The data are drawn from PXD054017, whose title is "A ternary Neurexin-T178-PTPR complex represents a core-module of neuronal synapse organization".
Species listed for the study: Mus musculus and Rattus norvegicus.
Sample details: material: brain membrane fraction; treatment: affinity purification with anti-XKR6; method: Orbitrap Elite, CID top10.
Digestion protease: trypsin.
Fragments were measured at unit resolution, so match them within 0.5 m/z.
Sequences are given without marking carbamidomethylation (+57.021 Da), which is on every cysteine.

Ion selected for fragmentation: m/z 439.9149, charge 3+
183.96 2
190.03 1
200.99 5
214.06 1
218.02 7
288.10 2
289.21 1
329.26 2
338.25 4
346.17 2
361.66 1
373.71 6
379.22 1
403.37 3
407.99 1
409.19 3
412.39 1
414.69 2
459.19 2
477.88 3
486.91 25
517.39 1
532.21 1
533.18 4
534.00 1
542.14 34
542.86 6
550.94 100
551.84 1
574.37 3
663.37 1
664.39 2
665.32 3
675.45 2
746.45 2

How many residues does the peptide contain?
Length: 12 residues.

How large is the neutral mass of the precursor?
Computed: 1316.723 Da. Method: (m/z − 1.00728) × 3.

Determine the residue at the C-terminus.
The residue is lysine (K).

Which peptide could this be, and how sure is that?
GCQLIATGTLRK, very high

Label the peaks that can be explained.
b2 (218.02), y6++ (338.25), b3 (346.17), y7++ (373.71), y9-H2O++ (477.88), y9++ (486.91), y10++ (550.94), y5 (574.37), y6 (675.45), y7 (746.45)

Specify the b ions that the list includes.
b2 and b3.

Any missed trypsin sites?
missed=1; after R11.